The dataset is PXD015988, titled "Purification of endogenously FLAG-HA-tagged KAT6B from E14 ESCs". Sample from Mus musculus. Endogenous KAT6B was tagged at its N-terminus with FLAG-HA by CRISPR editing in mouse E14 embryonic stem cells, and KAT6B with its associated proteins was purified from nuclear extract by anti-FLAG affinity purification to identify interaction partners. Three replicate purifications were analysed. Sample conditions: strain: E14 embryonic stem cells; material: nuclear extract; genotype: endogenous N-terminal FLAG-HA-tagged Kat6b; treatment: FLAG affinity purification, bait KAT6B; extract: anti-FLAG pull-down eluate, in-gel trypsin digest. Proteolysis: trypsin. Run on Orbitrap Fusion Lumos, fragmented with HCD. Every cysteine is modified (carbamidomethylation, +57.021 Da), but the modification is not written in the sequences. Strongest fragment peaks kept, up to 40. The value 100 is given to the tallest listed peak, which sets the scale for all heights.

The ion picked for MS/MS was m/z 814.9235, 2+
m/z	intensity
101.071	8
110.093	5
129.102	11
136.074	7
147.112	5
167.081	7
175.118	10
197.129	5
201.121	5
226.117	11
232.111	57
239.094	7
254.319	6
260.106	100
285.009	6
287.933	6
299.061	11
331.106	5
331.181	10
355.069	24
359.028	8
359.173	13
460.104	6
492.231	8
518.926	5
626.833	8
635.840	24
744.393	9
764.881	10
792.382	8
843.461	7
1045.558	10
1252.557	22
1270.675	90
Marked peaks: 101.071 Q immonium, 175.118 y1+, 197.129 int VP, 201.121 int TV, 226.117 int PQ, 232.111 a2+, 260.106 b2+, 331.181 a3+, 359.173 b3+, 626.833 y11-H2O++, 635.840 y11++, 744.393 y6+, 843.461 y7+, 1045.558 y9+, 1270.675 y11+
ID: CVVPQTTVILNNDR [very likely, 90%]
Chemical formula: C68H117N21O23S | Calculated monoisotopic mass: 1627.8352 Da | Matched intensity: 69% | Protein: Protein BANP (Banp, Q8VBU8) | Position in protein: 121-134 | Species: Mus musculus | Order not fixed by the main ion series: C1-V2, P4-Q5, I9-D13